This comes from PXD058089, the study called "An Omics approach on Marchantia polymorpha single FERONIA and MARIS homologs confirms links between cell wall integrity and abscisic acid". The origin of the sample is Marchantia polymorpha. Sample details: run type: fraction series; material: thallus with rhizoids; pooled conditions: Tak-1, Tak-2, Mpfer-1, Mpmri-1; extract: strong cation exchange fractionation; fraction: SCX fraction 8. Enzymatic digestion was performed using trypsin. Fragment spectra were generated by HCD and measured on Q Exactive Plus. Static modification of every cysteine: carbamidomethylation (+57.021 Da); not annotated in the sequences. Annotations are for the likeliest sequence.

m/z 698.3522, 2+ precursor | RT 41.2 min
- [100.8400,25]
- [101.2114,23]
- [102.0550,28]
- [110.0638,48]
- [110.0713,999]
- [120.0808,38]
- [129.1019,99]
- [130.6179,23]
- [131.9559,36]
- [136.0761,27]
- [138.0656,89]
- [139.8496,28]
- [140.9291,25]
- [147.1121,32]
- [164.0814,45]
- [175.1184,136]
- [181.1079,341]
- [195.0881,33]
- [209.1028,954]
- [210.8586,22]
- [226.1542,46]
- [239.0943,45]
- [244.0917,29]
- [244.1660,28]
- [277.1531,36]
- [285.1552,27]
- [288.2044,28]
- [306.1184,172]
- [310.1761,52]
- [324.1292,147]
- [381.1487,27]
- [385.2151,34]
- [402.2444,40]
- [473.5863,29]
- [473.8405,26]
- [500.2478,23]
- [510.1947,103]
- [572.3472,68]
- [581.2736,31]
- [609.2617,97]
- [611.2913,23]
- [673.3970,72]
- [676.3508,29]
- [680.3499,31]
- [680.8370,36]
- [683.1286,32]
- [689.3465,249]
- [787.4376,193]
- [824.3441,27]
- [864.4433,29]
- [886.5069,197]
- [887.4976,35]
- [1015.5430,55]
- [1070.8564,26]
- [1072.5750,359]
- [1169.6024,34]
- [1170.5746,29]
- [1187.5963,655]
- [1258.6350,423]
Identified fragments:
175.1184 y1 +R
288.2044 y2 +I
402.2444 y3 +N
572.3472 y5 +GI
673.3970 y6 +T
787.4376 y7 +N
886.5069 y8 +V
1015.5430 y9 +E
1072.5750 y10 +G
1187.5963 y11 +N(deam)
1258.6350 y12 +A
209.1028 b2 +HA
324.1292 b3 +N(deam)
381.1487 b4 +G
510.1947 b5 +E
609.2617 b6 +V
824.3441 b8 +NT
611.2913 b12++
385.2151 y3-NH3
1169.6024 y11-H2O
1170.5746 y11-NH3
306.1184 b3-H2O
181.1079 a2
689.3465 precursor-H2O++
244.0917 internal AN(deam)G
285.1552 internal GIN
102.0550 immonium E
110.0713 immonium H
Possible sequences:
* HAN(deam)GEVNTGINIR [near certain, 99%]
Mods: deamidation on N3; Calculated monoisotopic mass: 1394.6902 Da; Precursor mass error: -0.3 ppm; Cleavages seen: 11 of 12; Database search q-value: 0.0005; Measured neutral mass: 1394.690 Da; Residues whose order the peaks leave open: G9-I10